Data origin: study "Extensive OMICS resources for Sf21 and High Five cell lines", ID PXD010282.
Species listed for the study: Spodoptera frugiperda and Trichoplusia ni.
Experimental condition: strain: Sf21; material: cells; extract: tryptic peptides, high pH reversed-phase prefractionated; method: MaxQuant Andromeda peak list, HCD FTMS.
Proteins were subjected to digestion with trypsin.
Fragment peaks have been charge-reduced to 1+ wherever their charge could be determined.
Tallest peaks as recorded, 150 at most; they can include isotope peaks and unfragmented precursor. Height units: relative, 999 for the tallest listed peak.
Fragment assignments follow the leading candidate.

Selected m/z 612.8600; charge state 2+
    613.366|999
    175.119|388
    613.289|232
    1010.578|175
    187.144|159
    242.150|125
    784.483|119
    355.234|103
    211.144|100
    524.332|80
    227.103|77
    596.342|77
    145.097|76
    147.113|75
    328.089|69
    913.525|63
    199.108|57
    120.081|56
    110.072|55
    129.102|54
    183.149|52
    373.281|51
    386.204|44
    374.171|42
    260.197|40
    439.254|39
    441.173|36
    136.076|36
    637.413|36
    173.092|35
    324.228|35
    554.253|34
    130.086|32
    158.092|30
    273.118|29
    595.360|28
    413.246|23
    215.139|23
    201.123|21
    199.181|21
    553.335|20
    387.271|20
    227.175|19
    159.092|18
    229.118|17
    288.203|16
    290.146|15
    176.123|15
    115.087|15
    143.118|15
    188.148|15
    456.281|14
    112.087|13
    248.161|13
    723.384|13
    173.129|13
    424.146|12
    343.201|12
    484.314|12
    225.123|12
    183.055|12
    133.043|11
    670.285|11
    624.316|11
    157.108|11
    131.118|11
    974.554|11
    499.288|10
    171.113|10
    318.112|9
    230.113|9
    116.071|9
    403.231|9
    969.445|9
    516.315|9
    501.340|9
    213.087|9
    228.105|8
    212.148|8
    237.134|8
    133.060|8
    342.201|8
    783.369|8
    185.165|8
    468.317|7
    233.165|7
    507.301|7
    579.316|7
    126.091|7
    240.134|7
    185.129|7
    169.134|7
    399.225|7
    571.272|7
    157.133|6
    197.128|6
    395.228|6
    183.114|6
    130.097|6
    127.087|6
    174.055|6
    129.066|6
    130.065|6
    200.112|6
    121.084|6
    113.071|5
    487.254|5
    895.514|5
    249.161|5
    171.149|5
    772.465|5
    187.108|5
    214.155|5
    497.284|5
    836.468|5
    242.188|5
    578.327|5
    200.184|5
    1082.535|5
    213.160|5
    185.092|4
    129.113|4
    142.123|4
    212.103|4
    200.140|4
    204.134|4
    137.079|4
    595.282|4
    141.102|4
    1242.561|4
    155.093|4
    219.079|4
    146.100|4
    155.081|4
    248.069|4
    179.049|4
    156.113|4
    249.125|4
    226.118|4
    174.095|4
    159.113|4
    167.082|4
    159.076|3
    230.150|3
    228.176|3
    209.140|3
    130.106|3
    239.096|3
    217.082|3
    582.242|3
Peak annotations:
175.119  y1 +R
288.203  y2 +L
387.271  y3 +V
524.332  y4 +H
637.413  y5 +I
784.483  y6 +F
913.525  y7 +E
1010.578  y8 +P
215.139  b2 +TL
157.108  y1-H2O
158.092  y1-NH3
507.301  y4-NH3
895.514  y7-H2O
497.284  y8-NH3^2
553.335  y9-H2O^2
197.128  b2-H2O
187.144  a2
374.171  internal-PEF
487.254  internal-LPEF
624.316  internal-PEFIH
723.384  internal-PEFIHV
110.072  immonium H
112.087  immonium R-NH3
120.081  immonium F
129.113  immonium R
121.084  immonium F+i
176.123  y1+i
188.148  a2+i
Best candidate: TLPEFIHVLR - firm, 99%
Modified residues: none | Formula: C58H93N15O14 | Monoisotopic mass: 1223.7026 Da | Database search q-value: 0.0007 | Neutral mass: 1223.705 Da